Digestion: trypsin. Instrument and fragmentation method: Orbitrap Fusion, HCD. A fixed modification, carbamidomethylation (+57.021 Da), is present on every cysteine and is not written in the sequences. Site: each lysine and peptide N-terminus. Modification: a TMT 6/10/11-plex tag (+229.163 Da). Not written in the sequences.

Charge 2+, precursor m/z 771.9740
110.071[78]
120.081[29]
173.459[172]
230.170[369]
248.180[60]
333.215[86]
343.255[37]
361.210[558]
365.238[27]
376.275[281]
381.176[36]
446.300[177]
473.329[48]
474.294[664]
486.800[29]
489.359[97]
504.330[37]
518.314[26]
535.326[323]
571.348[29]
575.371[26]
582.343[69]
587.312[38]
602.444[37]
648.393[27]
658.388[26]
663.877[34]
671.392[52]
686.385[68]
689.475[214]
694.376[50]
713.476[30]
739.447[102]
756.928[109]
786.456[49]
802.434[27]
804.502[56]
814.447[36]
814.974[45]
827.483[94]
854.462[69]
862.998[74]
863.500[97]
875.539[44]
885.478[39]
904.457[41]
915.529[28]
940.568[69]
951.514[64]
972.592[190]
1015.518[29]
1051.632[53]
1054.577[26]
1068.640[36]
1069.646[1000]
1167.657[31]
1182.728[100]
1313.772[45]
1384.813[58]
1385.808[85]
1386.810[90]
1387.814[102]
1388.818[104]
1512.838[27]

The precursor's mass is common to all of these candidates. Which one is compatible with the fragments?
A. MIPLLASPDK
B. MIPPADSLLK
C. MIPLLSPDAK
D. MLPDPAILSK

MIPPADSLLK, choice B. How many b and y ions does each candidate match? 10 for A, 17 for B, 10 for C and 13 for D.

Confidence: 99%
Annotation: 376.275 is y1 | 489.359 is y2 | 602.444 is y3 | 689.475 is y4 | 804.502 is y5 | 875.539 is y6 | 972.592 is y7 | 486.800 is y7(2+) | 1069.646 is y8 | 535.326 is y8(2+) | 1182.728 is y9 | 361.210 is b1 | 474.294 is b2 | 571.348 is b3 | 854.462 is b6 | 1054.577 is b8 | 1167.657 is b9 | 1051.632 is y8-H2O | 333.215 is a1 | 446.300 is a2 | 381.176 is internal-PPAD | 230.170 is cleaved tag